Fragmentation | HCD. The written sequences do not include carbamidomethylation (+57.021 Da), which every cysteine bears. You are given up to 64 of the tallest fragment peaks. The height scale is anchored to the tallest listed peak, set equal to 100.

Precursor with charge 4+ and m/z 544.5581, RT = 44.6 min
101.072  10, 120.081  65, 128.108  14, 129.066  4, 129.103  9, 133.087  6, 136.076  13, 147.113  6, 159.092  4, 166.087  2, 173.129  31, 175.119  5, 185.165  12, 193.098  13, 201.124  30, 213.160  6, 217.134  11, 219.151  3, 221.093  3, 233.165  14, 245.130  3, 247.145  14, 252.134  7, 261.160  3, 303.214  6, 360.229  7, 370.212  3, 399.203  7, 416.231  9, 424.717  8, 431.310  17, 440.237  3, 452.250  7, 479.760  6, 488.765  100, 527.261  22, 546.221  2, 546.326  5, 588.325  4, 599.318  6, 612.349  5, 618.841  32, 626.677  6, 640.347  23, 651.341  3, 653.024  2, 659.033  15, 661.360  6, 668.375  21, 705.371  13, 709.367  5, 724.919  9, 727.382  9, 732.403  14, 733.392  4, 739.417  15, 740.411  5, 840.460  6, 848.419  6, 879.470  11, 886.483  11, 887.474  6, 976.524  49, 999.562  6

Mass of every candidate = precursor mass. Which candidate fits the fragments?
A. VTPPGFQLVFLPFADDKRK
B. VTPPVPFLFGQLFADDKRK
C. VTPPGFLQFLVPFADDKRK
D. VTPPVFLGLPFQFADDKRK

A (VTPPGFQLVFLPFADDKRK).

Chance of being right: 0.99
Fragment matches: imm. Q (101.072) | imm. F (120.081) | y1-H2O (129.103) | y1 (147.113) | a2 (173.129) | int. LV-CO (185.165) | b2 (201.124) | int. LV (213.160) | int. PF-CO (217.134) | int. VF-CO (219.151) | int. FL-CO (233.165) | int. PF (245.130) | int. VF (247.145) | int. PPG (252.134) | int. FL (261.160) | y2 (303.214) | int. LVF (360.229) | int. PPGF (399.203) | y3 (431.310) | y7(2+) (440.237) | b5 (452.250) | y8-H2O(2+) (479.760) | y8(2+) (488.765) | int. PPGFQ (527.261) | int. PFADD (546.221) | b6 (599.318) | y10(2+) (618.841) | y16(3+) (626.677) | int. PPGFQL (640.347) | y17(3+) (659.033) | y5 (661.360) | y11(2+) (668.375) | b7-H2O (709.367) | y12(2+) (724.919) | b7 (727.382) | y6 (732.403) | b8 (840.460) | y7 (879.470) | y8 (976.524)